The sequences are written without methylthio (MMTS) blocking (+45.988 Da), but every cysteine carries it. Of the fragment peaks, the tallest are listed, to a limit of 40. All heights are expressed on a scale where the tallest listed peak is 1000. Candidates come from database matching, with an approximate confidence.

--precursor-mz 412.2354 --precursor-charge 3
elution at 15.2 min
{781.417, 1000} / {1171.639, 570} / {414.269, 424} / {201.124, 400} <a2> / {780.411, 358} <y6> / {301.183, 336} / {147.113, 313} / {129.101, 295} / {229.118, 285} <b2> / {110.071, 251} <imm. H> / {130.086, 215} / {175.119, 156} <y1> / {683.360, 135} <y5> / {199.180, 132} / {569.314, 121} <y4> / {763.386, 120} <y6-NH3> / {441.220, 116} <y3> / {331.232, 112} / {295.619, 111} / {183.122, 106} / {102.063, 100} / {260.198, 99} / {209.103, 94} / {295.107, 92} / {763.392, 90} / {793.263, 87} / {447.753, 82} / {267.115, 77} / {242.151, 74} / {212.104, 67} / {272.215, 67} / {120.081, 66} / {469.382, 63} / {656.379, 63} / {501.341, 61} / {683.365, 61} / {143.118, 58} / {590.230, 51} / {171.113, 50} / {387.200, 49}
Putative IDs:
  IDIIPNKHER | 99%
Modifications: none
Calculated mass: 1233.6830 Da
Precursor mass error: +1.1 ppm
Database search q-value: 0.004

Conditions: Sample from Acipenser baerii. Peptides were produced with trypsin as the protease. Mass spectrometer: Orbitrap Exploris 480.